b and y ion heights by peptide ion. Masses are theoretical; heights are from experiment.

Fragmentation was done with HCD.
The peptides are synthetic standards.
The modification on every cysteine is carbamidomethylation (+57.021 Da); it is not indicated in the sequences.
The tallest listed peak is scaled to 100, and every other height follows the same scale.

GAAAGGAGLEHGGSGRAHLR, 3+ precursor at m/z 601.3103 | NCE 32
[129.066, 9] <b2> / [175.119, 3] <y1> / [200.103, 26] <b3> / [271.140, 6] <b4> / [328.162, 2] <b5> / [385.183, 2] <b6> /
[427.241, 1] <y8 2+> / [455.752, 3] <y9 2+> / [524.281, 13] <y10 2+> / [588.803, 10] <y11 2+> / [645.345, 5] <y12 2+> / [673.855, 35] <y13 2+> /
[709.374, 10] <y14 2+> / [737.885, 26] <y15 2+> / [766.395, 100] <y16 2+> / [801.914, 36] <y17 2+> / [837.433, 14] <y18 2+>

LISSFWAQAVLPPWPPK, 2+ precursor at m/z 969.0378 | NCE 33
[147.113, 3] <y1> / [227.175, 9] <b2> / [244.166, 12] <y2> / [314.207, 3] <b3> / [341.218, 69] <y3> / [401.239, 1] <b4> /
[527.298, 4] <y4> / [548.308, 2] <b5> / [624.350, 5] <y5> / [721.403, 100] <y6> / [734.387, 3] <b6> / [805.424, 5] <b7> /
[834.487, 14] <y7> / [933.556, 9] <y8> / [1004.593, 13] <y9> / [1103.588, 3] <b10> / [1132.651, 10] <y10> / [1203.688, 16] <y11> /
[1216.672, 1] <b11> / [1389.768, 9] <y12> / [1536.836, 1] <y13> / [1596.857, 1] <b14> / [1710.900, 1] <y15>

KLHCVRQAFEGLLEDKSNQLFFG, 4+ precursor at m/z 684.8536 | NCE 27
[223.108, 100] <y2> / [242.186, 4] <b2> / [370.176, 10] <y3> / [518.285, 5] <b13 3+> / [561.300, 4] <b14 3+> / [570.808, 11] <b9 2+> /
[635.330, 10] <b10 2+> / [663.840, 14] <b11 2+> / [709.365, 11] <b18 3+> / [720.382, 46] <b12 2+> / [752.051, 53] <b19 3+> / [776.924, 27] <b13 2+> /
[789.746, 59] <b20 3+> / [812.394, 5] <y7> / [838.769, 47] <b21 3+> / [841.446, 25] <b14 2+> / [898.959, 17] <b15 2+> / [907.952, 5] <y16 2+> /
[963.007, 7] <b16 2+> / [1184.115, 7] <b20 2+>

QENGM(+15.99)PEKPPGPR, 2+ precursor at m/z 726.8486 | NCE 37
[175.119, 5] <y1> / [258.108, 7] <b2> / [426.246, 8] <y4> / [439.248, 17] <y8 2+> / [523.299, 90] <y5> / [651.394, 30] <y6> /
[877.489, 100] <y8>

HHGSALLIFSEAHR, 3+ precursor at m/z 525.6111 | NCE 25
[175.119, 11] <y1> / [275.125, 13] <b2> / [300.148, 4] <y5 2+> / [302.154, 4] <b6 2+> / [312.178, 4] <y2> / [358.696, 39] <b7 2+> /
[373.683, 26] <y6 2+> / [383.215, 13] <y3> / [415.238, 23] <b8 2+> / [430.225, 5] <y7 2+> / [486.767, 4] <y8 2+> / [490.216, 5] <b5> /
[512.258, 15] <y4> / [599.290, 61] <y5> / [603.300, 44] <b6> / [650.854, 18] <y12 2+> / [716.384, 82] <b7> / [719.383, 13] <y13 2+> /
[746.358, 100] <y6> / [829.468, 33] <b8> / [859.442, 30] <y7> / [972.526, 4] <y8>

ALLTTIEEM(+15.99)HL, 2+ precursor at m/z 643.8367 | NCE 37
[132.102, 2] <y1> / [185.128, 100] <b2> / [269.161, 76] <y2> / [298.213, 16] <b3> / [394.186, 2] <y6 2+> / [399.260, 6] <b4> /
[416.196, 24] <y3> / [500.308, 1] <b5> / [545.239, 14] <y4> / [674.281, 29] <y5> / [787.365, 17] <y6> / [888.413, 18] <y7> /
[989.461, 17] <y8> / [1102.545, 4] <y9>

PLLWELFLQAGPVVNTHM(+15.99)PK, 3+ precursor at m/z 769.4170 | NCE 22
[211.144, 52] <b2> / [244.166, 12] <y2> / [324.228, 44] <b3> / [510.307, 17] <b4> / [519.774, 32] <y9 2+> / [548.284, 32] <y10 2+> /
[583.803, 17] <y11 2+> / [639.350, 26] <b5> / [647.832, 16] <y12 2+> / [704.374, 30] <y13 2+> / [743.350, 8] <y6> / [752.434, 30] <b6> /
[777.909, 49] <y14 2+> / [834.451, 48] <y15 2+> / [842.419, 17] <y7> / [898.972, 68] <y16 2+> / [992.011, 84] <y17 2+> / [1012.587, 13] <b8> /
[1032.043, 10] <b18 2+> / [1038.540, 15] <y9> / [1048.553, 100] <y18 2+> / [1095.562, 16] <y10> / [1211.682, 9] <b10>

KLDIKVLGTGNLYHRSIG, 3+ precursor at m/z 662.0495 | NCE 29
[189.123, 10] <y2> / [242.186, 21] <b2> / [285.161, 18] <y5 2+> / [357.213, 29] <b3> / [366.693, 19] <y6 2+> / [423.235, 11] <y7 2+> /
[432.257, 28] <y4> / [470.297, 19] <b4> / [480.257, 8] <y8 2+> / [508.767, 7] <y9 2+> / [559.291, 8] <y10 2+> / [569.315, 68] <y5> /
[570.343, 45] <b11 2+> / [587.802, 27] <y11 2+> / [598.392, 13] <b5> / [626.885, 13] <b12 2+> / [644.344, 34] <y12 2+> / [693.878, 33] <y13 2+> /
[697.461, 10] <b6> / [708.417, 5] <b13 2+> / [732.379, 100] <y6> / [757.926, 44] <y14 2+> / [776.946, 8] <b14 2+> / [810.545, 9] <b7> /
[814.468, 29] <y15 2+> / [845.463, 24] <y7> / [871.981, 51] <y16 2+> / [928.523, 32] <y17 2+> / [959.506, 12] <y8> / [1016.527, 24] <y9> /
[1117.575, 7] <y10> / [1139.678, 9] <b11> / [1174.596, 22] <y11> / [1287.680, 12] <y12> / [1386.749, 4] <y13>

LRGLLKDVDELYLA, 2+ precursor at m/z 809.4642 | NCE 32
[203.139, 34] <y2> / [270.192, 24] <b2> / [366.202, 7] <y3> / [398.756, 17] <b7 2+> / [440.298, 37] <b4> / [448.290, 17] <b8 2+> /
[505.803, 47] <b9 2+> / [553.382, 67] <b5> / [570.325, 42] <b10 2+> / [626.867, 100] <b11 2+> / [681.477, 27] <b6> / [708.398, 57] <b12 2+> /
[764.940, 21] <b13 2+> / [796.504, 68] <b7> / [895.572, 32] <b8> / [1010.599, 43] <b9> / [1139.642, 52] <b10> / [1252.726, 41] <b11> /
[1415.789, 29] <b12>